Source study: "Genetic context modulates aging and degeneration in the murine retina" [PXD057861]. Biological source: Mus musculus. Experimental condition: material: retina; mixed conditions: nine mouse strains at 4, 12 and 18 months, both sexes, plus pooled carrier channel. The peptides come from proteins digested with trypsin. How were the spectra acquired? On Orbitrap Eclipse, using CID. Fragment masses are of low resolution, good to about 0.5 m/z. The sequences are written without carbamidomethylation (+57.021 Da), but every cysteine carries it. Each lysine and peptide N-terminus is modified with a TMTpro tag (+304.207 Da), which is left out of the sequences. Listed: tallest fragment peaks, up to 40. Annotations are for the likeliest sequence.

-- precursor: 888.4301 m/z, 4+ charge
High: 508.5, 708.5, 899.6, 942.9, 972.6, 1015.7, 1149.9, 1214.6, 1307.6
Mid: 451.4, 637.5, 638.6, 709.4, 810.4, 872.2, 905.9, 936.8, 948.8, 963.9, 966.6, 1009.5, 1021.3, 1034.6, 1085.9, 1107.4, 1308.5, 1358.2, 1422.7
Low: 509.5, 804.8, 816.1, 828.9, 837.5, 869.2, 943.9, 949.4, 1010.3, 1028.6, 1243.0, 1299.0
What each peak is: {"y1 +K": 451.4, "y2 +G": 508.5, "y3 +E": 637.5, "y4 +A": 708.5, "y5 +E": 837.5, "b12^2": 963.9, "b13^2 +D": 1021.3, "b14^2 +E": 1085.9, "b15^2 +Q": 1149.9, "b16^2 +E": 1214.6, "b17^2 +G": 1243.0, "b18^2 or b9": 1307.6, "y2 13C": 509.5, "y3 13C": 638.6, "y4 13C": 709.4}
Proposed peptide: EQEGETEAEGKEDEQEGETEAEGK
Estimated confidence: 70%
Could also be: DEQEGETEAEGKEEQEGETEAEGK [30%]
Measured neutral mass: 3549.691 Da